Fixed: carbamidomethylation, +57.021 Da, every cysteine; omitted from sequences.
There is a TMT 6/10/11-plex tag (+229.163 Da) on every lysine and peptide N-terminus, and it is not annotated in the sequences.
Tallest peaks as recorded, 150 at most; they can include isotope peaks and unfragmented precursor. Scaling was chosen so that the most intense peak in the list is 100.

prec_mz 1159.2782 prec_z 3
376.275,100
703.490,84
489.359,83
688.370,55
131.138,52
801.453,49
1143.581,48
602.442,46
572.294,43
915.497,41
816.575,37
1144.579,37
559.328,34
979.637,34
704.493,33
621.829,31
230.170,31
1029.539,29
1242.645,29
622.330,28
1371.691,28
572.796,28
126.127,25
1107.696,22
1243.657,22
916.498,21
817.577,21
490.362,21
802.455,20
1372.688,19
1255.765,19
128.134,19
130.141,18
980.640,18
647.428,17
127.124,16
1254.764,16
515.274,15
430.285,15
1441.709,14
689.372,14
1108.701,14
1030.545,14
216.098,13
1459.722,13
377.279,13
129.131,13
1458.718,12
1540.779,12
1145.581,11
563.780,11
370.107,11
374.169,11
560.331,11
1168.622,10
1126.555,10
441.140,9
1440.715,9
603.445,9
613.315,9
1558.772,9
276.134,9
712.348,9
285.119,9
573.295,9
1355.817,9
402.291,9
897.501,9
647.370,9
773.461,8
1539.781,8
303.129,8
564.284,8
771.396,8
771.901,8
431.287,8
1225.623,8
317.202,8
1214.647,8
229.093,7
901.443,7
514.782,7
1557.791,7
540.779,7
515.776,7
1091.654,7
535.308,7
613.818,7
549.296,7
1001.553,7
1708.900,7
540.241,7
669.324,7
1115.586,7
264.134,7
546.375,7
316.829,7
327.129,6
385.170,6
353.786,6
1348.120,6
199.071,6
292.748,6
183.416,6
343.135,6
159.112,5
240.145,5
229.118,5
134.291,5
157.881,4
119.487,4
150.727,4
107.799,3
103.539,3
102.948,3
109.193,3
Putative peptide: SIEELNNNVESVSQSSSSTFQYITLLK
Est. probability: 0.99
PTMs: only the fixed ones; Molecular formula: C146[13C]8H249N35[15N]2O53; Monoisotopic mass: 3474.8136 Da; Matched intensity: 75%; From protein: Fibrinogen beta chain (FGB, A0ABI7Z0Z5); Position in protein: 166-192; Order not shown by the fragments: S13-S18
Fragment matches: 376.275 y1; 489.359 y2; 602.442 y3; 703.490 y4; 816.575 y5; 979.637 y6; 1107.696 y7; 1254.764 y8; 1355.817 y9; 317.202 b1; 430.285 b2; 559.328 b3; 688.370 b4; 801.453 b5; 915.497 b6; 1029.539 b7; 1143.581 b8; 1242.645 b9; 1371.691 b10; 1458.718 b11; 1557.791 b12; 1126.555 b8-NH3; 1225.623 b9-NH3; 1440.715 b11-H2O; 1441.709 b11-NH3; 1539.781 b12-H2O; 1540.779 b12-NH3; 402.291 a2; 773.461 a5; 1115.586 a8; 1214.647 a9; 216.098 int(SQ); 229.093 int(NN); 229.118 int(VE); 276.134 int(FQ); 285.119 int(SQS-H2O); 303.129 int(SQS); 343.135 int(NNN); 540.241 int(TFQY); 230.170 tag ion; 126.127 reporter; 127.124 reporter; 128.134 reporter; 129.131 reporter; 130.141 reporter; 131.138 reporter; 377.279 y1 iso1; 431.287 b2 iso1; 490.362 y2 iso1; 560.331 b3 iso1; 603.445 y3 iso1; 689.372 b4 iso1; 704.493 y4 iso1; 802.455 b5 iso1; 817.577 y5 iso1; 916.498 b6 iso1; 980.640 y6 iso1; 1030.545 b7 iso1; 1108.701 y7 iso1; 1144.579 b8 iso1; 1145.581 b8 iso2; 1243.657 b9 iso1; 1255.765 y8 iso1; 1372.688 b10 iso1; 1459.722 b11 iso1

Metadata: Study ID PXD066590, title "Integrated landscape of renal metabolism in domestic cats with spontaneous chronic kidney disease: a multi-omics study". The biological source of the sample is Felis catus. Sample details: material: kidney cortex. Digestion was done with trypsin. Recorded on Orbitrap Fusion Lumos.